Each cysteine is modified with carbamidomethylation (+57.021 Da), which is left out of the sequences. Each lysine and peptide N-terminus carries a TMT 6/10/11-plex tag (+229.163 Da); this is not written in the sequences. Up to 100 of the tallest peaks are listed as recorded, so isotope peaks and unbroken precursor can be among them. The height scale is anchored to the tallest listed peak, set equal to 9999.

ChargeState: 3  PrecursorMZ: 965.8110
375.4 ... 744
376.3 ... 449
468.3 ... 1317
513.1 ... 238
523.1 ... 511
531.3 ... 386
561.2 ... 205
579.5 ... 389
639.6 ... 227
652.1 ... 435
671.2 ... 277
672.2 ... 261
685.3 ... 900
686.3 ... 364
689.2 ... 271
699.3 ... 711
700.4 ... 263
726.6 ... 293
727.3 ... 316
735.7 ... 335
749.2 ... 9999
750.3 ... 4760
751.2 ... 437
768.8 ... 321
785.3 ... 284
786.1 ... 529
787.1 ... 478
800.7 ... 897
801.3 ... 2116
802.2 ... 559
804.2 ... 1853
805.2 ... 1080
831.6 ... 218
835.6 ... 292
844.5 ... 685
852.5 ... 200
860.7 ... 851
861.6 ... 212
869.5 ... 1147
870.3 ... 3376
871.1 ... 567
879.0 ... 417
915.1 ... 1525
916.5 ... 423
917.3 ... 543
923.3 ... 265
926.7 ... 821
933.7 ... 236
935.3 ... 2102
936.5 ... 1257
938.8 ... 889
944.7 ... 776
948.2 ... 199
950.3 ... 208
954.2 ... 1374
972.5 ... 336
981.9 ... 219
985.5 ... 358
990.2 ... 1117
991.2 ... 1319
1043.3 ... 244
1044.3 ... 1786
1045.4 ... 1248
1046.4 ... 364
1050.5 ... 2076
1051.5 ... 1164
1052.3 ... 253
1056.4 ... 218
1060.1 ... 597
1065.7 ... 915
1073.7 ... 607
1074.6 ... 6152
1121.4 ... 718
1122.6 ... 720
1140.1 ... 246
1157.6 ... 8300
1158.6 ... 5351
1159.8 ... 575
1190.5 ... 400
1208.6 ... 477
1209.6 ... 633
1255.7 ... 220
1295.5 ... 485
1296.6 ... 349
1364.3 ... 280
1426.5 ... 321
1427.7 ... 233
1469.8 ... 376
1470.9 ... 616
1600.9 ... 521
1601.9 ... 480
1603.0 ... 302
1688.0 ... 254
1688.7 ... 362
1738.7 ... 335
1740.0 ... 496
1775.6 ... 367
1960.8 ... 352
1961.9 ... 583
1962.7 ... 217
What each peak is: 523.1 [y2 +M[Oxidation]K] | 652.1 [y3 +E] | 749.2 [y4 +P] | 935.3 [y5 +W] | 468.3 [y5++] | 1050.5 [y6 +D] | 1121.4 [y7 +A] | 1208.6 [y8 +S] | 1295.5 [y9 +S] | 1426.5 [y10 +M] | 1738.7 [y13 +PSQ] | 870.3 [y13++] | 926.7 [y14++ +L] | 991.2 [y15++ +E] | 699.3 [b5] | 1044.3 [b8 +SEE] | 1157.6 [b9 +L] | 1469.8 [b12 +PSQ] | 801.3 [b13++ +M] | 844.5 [b14++ +S] | 923.3 [b16++ +SA] | 1960.8 [b17 +D] | 1122.6 [b19++ +WP] | 1190.5 [y8-H2O] | 860.7 [y13-H2O++] | 915.1 [b7 or b16-NH3++] | 700.4 [b5 iso1] | 750.3 [y4 iso1] | 936.5 [y5 iso1] | 1045.4 [b8 iso1] | 1051.5 [y6 iso1] | 1158.6 [b9 iso1] | 1296.6 [y9 iso1] | 1427.7 [y10 iso1]
Candidate sequences:
1. GLGLESEELPSQMSSADWPEM[Oxidation]K: near certain, 99%
Molecular formula: C119[13C]8H201N27[15N]2O43S2
Calculated mass: 2894.4084 Da
Precursor mass error: +1.0 ppm
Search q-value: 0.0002
Taxon: Mus musculus

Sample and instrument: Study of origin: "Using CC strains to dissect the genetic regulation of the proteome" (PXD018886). The biological material was derived from Mus musculus. Sample details: material: liver; strain: Collaborative Cross inbred strains (mixed); mixed: 10 Collaborative Cross mice of both sexes plus pooled reference channel. Digested with trypsin. MS/MS on Orbitrap Fusion Lumos, fragmentation by CID. Fragments were measured at unit resolution, so match them within 0.5 m/z.